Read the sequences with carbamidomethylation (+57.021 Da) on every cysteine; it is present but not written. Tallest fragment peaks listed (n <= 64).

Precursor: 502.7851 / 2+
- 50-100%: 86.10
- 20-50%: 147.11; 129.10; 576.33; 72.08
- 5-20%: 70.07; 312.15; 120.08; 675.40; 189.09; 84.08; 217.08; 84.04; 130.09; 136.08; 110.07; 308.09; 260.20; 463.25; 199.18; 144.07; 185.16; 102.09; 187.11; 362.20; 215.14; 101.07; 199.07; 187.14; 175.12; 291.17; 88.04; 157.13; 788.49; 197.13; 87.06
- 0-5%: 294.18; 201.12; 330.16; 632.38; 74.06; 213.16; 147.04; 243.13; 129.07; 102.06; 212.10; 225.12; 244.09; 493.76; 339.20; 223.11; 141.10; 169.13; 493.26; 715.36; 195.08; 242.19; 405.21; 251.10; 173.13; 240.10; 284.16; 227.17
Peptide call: DTLVLTAGSK (prob. 99%)
Modifications: none; Chemical formula: C43H77N11O16; Error: +0.7 ppm; Explained intensity: 63%; Backbone bonds with an ion: 7 of 9; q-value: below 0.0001; Source protein: Titin isoform X1 (ttn.1, A0AC58GHJ4); Taxon: Danio rerio; Order not shown by the fragments: D1-T2, G8-S9
What each peak is: y_1 +K 147.11, y_3 +GS 291.17, y_4 +A 362.20, y_5 +T 463.25, y_6 +L 576.33, y_7 +V 675.40, y_8 +L 788.49, b_2 +DT 217.08, b_3 +L 330.16, y_1-H2O 129.10, y_1-NH3 130.09, b_2-H2O 199.07, b_3-H2O 312.15, a_1 88.04, a_2 189.09, int(AG-CO) 101.07, int(AG) 129.07, int(LV-CO) 185.16, int(TL-CO) 187.14, int(TL-H2O) 197.13, int(LV) 213.16, int(TL) 215.14, imm V 72.08, imm T 74.06, imm K-NH3 84.08, imm L/I 86.10

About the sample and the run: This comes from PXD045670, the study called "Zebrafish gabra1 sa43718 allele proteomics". organism=Danio rerio. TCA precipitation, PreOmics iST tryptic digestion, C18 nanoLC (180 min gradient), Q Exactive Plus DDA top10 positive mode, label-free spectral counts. Recorded for this sample: material: whole brain homogenate. Digestion was done with trypsin.